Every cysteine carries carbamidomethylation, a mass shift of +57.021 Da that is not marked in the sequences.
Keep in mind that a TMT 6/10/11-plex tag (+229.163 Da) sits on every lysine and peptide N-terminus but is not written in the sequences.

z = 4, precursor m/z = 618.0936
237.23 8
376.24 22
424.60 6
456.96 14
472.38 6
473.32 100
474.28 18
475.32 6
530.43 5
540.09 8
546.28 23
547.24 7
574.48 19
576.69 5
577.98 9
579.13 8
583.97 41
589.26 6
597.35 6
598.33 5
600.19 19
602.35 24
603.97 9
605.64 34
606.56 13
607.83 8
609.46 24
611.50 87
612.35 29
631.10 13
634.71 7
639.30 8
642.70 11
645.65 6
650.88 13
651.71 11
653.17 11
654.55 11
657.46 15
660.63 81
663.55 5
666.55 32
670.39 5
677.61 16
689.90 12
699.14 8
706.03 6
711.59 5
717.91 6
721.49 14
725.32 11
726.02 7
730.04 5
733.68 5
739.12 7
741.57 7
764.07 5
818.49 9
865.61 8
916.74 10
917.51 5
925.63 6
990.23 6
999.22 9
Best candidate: VQFHTCTIHGPQLTFPK
Posterior probability: 98%
Monoisotopic mass: 2468.3404 Da
Matched intensity: 35%
Cleavages seen: 8 of 16
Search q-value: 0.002
Organism: Homo sapiens
Order not shown by the fragments: V1-H4, T5-H9, P11-Q12
Assignments:
mz,ion
237.23,y2^2
376.24,y1
473.32,y2
474.28,y2 13C
530.43,y7^2
546.28,b12^3
583.97,b13^3
602.35,y3-18
666.55,b15^3
677.61,b9^2
706.03,b10^2
721.49,y4
741.57,b4
818.49,b12^2
925.63,b14^2
999.22,b15^2

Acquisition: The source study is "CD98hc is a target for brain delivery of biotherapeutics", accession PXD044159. This sample is of Homo sapiens origin. The protein sample was treated with trypsin for digestion. For these measurements the instrument was Orbitrap Fusion and fragmentation was done by CID. Low-resolution MS/MS; allow 0.5 m/z on fragment masses.